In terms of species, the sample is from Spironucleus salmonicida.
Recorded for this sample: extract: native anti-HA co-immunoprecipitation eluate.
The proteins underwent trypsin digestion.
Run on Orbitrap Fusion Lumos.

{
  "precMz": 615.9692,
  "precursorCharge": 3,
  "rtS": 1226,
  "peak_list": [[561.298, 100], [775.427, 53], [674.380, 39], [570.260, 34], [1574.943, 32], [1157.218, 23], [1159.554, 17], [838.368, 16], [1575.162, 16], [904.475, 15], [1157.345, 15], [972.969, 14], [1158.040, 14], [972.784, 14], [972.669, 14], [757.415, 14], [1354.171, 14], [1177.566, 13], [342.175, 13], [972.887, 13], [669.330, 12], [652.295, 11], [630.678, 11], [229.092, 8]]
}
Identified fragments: 561.298 is y5, 674.380 is y6 +L, 775.427 is y7 +T, 904.475 is y8 +E, 1177.566 is y11 +DAS, 229.092 is b2 +NN, 342.175 is b3 +L, 570.260 is b5 +NN, 669.330 is b6 +V, 757.415 is y7-H2O, 1159.554 is y11-H2O, 838.368 is b8-NH3
Top hit: NNLNNVDASETLTQNAK
Confidence: 0.99
Chemical formula: C74H124N24O31; Precursor mass error: -0.4 ppm; Backbone bonds with an ion: 8 of 16; Protein: Intraflagellar transport protein 140 (SS50377_13118, V6LQJ6); Protein's organism: Spironucleus salmonicida